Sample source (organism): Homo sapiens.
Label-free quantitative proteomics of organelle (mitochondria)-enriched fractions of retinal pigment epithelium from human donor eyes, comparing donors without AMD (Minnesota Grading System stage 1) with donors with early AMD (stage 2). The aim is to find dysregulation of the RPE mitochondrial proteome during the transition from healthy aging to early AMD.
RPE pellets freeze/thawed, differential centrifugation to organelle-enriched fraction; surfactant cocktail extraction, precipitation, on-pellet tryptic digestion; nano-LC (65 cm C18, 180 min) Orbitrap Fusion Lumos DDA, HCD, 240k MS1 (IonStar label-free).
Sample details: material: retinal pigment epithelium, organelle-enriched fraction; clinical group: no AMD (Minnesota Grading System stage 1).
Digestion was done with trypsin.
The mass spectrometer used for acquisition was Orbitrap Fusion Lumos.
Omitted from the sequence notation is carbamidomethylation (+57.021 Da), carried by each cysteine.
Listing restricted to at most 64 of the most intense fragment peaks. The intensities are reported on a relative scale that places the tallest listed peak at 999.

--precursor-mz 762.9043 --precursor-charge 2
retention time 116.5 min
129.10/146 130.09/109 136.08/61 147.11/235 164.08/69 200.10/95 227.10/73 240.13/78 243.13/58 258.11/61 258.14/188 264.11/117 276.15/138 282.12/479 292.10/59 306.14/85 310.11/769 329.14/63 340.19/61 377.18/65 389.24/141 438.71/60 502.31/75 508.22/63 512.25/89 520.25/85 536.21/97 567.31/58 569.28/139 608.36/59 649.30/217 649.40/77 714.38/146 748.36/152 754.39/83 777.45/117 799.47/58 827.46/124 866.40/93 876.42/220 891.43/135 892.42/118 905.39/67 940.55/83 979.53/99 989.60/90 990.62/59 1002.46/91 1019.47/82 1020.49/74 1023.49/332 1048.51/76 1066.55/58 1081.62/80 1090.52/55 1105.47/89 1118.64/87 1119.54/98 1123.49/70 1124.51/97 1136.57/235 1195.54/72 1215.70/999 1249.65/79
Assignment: N(deam)GHPEIVQFLLEK (95%)
Calculated monoisotopic mass: 1523.7984 Da; Explained intensity: 69%; Cleavages seen: 10 of 12; From protein: NAD-capped RNA hydrolase NUDT12 (NUDT12, Q9BQG2); Neutral mass: 1523.794 Da; Residues whose order the peaks leave open: N1-H3
Labelled peaks: 129.10 = y1-H2O+ | 130.09 = y1-NH3+ | 147.11 = y1+ | 227.10 = internal PE | 243.13 = internal EI | 258.14 = y2-H2O+ | 276.15 = y2+ | 282.12 = a3+ | 292.10 = b3-H2O+ | 310.11 = b3+ | 340.19 = internal PEI | 389.24 = y3+ | 438.71 = b8++ | 502.31 = y4+ | 508.22 = a5+ | 512.25 = b9++ | 536.21 = b5+ | 567.31 = internal PEIVQ | 608.36 = y10++ | 649.30 = b6+ | 649.40 = y5+ | 714.38 = internal PEIVQF | 748.36 = b7+ | 754.39 = parent-NH3++ | 777.45 = y6+ | 876.42 = b8+ | 989.60 = y8+ | 1023.49 = b9+ | 1118.64 = y9+ | 1119.54 = b10-NH3+ | 1136.57 = b10+ | 1215.70 = y10+ | 1249.65 = b11+